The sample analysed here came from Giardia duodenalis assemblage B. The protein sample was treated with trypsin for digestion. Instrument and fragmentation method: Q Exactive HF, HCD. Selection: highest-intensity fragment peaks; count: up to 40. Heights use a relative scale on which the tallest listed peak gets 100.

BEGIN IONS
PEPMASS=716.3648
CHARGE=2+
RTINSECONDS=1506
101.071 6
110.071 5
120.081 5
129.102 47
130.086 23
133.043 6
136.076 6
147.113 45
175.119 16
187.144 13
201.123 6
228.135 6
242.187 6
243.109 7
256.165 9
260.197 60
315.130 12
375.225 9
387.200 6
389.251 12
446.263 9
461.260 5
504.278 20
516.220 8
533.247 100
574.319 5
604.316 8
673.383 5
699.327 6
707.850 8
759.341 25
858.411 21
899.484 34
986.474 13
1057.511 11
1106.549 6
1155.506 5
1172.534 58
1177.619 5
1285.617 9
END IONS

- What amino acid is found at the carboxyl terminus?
  Lysine, K.

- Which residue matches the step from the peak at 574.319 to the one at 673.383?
  It works out to 99.064, which fits valine (V) (residue mass 99.068).

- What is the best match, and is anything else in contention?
  RFNDPEVQADLK (0.99)

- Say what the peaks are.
  533.247	b4
260.197	y2
1172.534	b10
129.102	y1-H2O
147.113	y1
899.484	y8
759.341	b6
130.086	y1-NH3
858.411	b7
986.474	b8
315.130	internal-QAD
1057.511	b9
375.225	y3
1285.617	b11
446.263	y4
516.220	b4-NH3
707.850	p-NH3^2
242.187	y2-H2O
228.135	internal-VQ
101.071	imm. Q
574.319	y5
673.383	y6
1155.506	b10-NH3
120.081	imm. F

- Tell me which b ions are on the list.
  b4, b6, b7, b8, b9, b10 and b11.

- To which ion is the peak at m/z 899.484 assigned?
  Identity of m/z 899.484: y8 - the last 8 residues (PEVQADLK), charge 1+.